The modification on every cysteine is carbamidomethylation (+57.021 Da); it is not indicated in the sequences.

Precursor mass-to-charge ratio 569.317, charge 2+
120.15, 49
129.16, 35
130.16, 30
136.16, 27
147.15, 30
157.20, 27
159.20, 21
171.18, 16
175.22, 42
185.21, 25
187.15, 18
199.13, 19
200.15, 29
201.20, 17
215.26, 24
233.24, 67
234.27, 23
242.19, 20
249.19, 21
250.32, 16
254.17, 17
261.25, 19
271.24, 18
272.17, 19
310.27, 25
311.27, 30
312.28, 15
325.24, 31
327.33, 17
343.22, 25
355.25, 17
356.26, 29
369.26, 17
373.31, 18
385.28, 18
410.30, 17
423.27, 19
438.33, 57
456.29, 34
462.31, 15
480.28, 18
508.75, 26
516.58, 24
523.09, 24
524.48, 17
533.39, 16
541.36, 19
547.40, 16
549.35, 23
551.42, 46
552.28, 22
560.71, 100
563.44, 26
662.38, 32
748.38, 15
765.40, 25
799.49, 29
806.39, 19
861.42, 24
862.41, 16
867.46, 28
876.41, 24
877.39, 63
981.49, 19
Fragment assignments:
mz,ion
560.71,precursor-H2O(2+)
120.15,immonium F
175.22,y1
129.16,a1
356.26,y3-NH3
867.46,y7
765.40,b6
981.49,y8
271.24,b2
373.31,y3
254.17,b2-NH3
355.25,y3-H2O
748.38,b6-NH3
Best candidate: RNPFHIPTR - 0.99
Chemical formula: C51H80N18O12 | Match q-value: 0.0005 | Protein's organism: Salmonella phage | Neutral mass: 1136.619 Da | Stretches of unproven order: P3-I6, P7-T8

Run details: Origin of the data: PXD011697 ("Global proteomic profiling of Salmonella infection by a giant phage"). Source species: Salmonella phage SPN3US. The proteins were cleaved with trypsin. The experiment used Orbitrap Fusion Lumos as its mass spectrometer. Fragment m/z values are accurate only to about 0.5.